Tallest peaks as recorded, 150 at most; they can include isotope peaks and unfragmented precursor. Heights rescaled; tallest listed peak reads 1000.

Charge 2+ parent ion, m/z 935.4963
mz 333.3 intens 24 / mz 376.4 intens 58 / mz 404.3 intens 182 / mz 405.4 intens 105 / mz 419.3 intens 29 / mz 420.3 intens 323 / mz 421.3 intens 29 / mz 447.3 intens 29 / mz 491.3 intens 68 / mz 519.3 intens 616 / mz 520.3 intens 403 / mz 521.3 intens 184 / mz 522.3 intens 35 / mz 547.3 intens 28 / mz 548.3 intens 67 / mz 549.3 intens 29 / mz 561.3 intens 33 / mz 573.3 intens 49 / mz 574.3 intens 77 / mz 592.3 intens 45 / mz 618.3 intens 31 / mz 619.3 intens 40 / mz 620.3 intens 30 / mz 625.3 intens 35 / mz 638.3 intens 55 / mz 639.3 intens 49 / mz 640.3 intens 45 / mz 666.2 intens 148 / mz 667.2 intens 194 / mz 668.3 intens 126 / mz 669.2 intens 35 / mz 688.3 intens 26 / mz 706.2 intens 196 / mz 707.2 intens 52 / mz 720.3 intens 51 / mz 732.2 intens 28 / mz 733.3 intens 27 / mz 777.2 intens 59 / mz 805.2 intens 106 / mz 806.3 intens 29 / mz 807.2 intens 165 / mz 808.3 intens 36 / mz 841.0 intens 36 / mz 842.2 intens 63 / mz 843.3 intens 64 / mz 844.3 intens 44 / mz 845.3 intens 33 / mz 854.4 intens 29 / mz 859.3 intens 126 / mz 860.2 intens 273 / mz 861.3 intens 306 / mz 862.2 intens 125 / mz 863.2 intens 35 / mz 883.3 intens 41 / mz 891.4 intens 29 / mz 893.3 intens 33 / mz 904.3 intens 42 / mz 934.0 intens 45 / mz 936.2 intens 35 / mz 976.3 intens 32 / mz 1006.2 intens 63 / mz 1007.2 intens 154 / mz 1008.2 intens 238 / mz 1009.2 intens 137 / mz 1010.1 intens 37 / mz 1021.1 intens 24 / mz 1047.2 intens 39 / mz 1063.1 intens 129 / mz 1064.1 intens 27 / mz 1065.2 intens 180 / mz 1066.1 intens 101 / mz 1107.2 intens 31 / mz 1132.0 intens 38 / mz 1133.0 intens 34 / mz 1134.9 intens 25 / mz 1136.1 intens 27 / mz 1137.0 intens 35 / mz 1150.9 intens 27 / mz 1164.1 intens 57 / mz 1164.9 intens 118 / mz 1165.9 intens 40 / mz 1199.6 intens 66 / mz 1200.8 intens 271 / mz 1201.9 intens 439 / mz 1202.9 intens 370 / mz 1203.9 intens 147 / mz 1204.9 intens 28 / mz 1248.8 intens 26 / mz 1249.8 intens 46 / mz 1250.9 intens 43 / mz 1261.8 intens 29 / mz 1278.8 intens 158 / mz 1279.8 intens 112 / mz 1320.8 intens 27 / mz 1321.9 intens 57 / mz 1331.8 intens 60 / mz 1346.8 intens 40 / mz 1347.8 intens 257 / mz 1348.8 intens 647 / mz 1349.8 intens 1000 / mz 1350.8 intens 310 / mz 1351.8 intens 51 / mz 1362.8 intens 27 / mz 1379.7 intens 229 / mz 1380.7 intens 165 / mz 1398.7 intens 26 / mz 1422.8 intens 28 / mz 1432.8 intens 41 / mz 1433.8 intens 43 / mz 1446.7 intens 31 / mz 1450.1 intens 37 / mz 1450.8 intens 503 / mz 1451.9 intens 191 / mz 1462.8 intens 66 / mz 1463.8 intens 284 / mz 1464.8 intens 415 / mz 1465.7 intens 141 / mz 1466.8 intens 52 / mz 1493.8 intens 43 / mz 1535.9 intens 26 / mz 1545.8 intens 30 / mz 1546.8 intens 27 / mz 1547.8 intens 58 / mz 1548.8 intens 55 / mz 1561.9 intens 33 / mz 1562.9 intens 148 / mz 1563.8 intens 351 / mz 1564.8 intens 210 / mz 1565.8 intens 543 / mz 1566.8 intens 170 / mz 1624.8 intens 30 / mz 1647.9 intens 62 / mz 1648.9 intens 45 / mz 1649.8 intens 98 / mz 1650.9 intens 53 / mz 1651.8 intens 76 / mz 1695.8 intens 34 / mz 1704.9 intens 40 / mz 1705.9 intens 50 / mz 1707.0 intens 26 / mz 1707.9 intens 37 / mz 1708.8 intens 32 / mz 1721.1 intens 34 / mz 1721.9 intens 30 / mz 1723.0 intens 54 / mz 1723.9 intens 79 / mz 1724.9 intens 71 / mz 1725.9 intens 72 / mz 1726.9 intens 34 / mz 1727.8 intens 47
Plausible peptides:
  (itraq8)-DATNVEESFTILAR (firm)
Precursor mass error: -0.3 ppm | Intensity explained: 16% | Cleavages seen: 11 of 13 | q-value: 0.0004 | Protein match: small monomeric GTPase (Rab39a, D3ZZP2) | Measured neutral mass: 1868.978 Da
Marked peaks: y7++ 404.3, b1 420.3, b1 M+1 421.3, b2 491.3, y5 573.3, b3 592.3, b4 706.2, b4 M+1 707.2, y6 720.3, b5 805.2, b5 M+1 806.3, y11 1278.8, y11 M+1 1279.8, y12 1379.7, b10 1398.7, y13-H2O 1432.8, y13-NH3 1433.8, y13 1450.8, y13 M+1 1451.9, b11-H2O 1493.8, b12 1624.8, b13 1695.8

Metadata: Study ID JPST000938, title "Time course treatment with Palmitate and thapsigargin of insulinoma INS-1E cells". Organism: Rattus rattus. Conditions of this sample: material: INS-1E insulinoma cells; strain: INS-1E. The peptides result from digestion with trypsin. Spectra from LTQ Orbitrap Velos, fragmentation method CID. Fragment m/z values are accurate only to about 0.5.